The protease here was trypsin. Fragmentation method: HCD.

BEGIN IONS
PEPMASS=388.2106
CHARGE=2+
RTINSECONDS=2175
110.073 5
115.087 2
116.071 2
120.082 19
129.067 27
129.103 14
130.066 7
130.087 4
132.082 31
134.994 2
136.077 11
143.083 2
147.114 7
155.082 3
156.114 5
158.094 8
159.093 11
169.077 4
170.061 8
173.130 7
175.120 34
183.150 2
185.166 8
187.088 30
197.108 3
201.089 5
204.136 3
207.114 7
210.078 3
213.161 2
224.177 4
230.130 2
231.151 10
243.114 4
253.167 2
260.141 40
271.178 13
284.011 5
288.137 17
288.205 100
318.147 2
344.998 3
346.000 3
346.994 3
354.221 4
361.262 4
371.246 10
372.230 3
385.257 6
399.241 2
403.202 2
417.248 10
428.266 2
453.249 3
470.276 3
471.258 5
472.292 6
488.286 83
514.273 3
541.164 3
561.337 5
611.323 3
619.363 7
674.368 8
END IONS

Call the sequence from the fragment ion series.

The precursor, m/z 388.2106 with charge state 2+, has neutral mass 774.407 Da.

For the y series, read from the C-terminus and start from water plus a proton (19.018):
y1 175.120: +156.102 = R
y2 288.205: +113.085 = L/I
y3 417.248: +129.043 = E
y4 488.286: +71.038 = A
y5 674.368: +186.082 = W
Gap from the last y ion to MH+: 101.05 = T

The match is the peptide TWAEIR. Its calculated mass is 774.402 Da. Telling L from I takes more than these masses.

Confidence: 0.99
Ion assignments:
175.12	y1 +R
288.21	y2 +I
417.25	y3 +E
488.29	y4 +A
674.37	y5 +W
288.14	b2 +TW
158.09	y1-NH3
271.18	y2-NH3
399.24	y3-H2O
470.28	y4-H2O
471.26	y4-NH3
260.14	a2
201.09	internal AE
159.09	W immonium